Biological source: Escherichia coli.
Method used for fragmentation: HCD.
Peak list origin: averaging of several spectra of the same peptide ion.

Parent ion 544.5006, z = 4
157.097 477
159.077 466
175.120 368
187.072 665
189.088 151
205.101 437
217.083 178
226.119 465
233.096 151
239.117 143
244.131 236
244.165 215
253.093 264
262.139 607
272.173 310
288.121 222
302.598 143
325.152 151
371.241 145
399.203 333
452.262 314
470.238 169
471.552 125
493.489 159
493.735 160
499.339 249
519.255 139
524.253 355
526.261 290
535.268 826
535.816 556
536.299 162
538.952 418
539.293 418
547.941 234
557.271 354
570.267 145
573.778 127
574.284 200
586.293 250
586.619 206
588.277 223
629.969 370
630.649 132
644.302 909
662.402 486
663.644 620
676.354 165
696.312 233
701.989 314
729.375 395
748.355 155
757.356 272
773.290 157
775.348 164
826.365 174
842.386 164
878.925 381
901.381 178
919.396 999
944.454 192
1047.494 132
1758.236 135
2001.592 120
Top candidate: ADTMDKTHEVKGSMSSAHDK, 99%
Modifications: none
Chemical formula: C87H143N27O34S2
Matched intensity: 54%
Bond coverage: 16 of 19
Order not shown by the fragments: H8-E9, G12-S13, D19-K20
Peak assignments:
159.077	a2
187.072	b2
189.088	int. DT-CO
205.101	int. TM-CO
217.083	int. DT
233.096	int. TM
239.117	int. TH
244.131	y2-H2O
253.093	int. HD
262.139	y2
288.121	b3
399.203	y3
470.238	y4
471.552	y13 3+
524.253	y10 2+
547.941	y15 3+
557.271	y5
573.778	y11 2+
586.293	y16 3+
586.619	y16 3+ isotope
629.969	y17 3+
644.302	y6
663.644	y18 3+
701.989	y19 3+
748.355	y14-H2O 2+
757.356	y14 2+
775.348	y7
878.925	y16 2+
901.381	y9-H2O
919.396	y9
944.454	y17 2+
1047.494	y10